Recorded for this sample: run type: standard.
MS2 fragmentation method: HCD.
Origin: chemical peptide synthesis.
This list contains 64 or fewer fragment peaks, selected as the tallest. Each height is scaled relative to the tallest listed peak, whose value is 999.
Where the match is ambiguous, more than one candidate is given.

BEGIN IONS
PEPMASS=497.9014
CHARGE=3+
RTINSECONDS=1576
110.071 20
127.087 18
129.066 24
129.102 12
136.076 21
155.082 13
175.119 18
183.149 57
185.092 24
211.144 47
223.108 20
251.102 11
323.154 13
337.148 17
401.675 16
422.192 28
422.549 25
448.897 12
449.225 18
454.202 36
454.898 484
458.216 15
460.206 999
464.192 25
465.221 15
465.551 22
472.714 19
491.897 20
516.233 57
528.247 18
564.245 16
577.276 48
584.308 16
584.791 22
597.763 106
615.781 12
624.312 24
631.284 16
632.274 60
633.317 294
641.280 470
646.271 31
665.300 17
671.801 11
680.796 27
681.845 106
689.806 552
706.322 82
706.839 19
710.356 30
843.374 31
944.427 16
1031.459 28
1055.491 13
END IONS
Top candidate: LPSYSTHELC(+57.02)ER (near certain, 99%)
PTMs: carbamidomethylation on C10; Chemical formula: C63H98N18O22S; Measured neutral mass: 1490.682 Da
Peak annotations: immonium H at 110.071, immonium Y at 136.076, y1+ at 175.119, a2+ at 183.149, internal PS at 185.092, b2+ at 211.144, internal SY-CO at 223.108, internal SY at 251.102, y6++ at 422.192, b8++ at 458.216, y11+++ at 460.206, y3+ at 464.192, y7++ at 472.714, prec-H2O+++ at 491.897, y8++ at 516.233, y4+ at 577.276, y9++ at 597.763, y10-H2O++ at 632.274, y10++ at 641.280, y11-H2O++ at 680.796, y11++ at 689.806, y5+ at 706.322, y6+ at 843.374, y7+ at 944.427, y8+ at 1031.459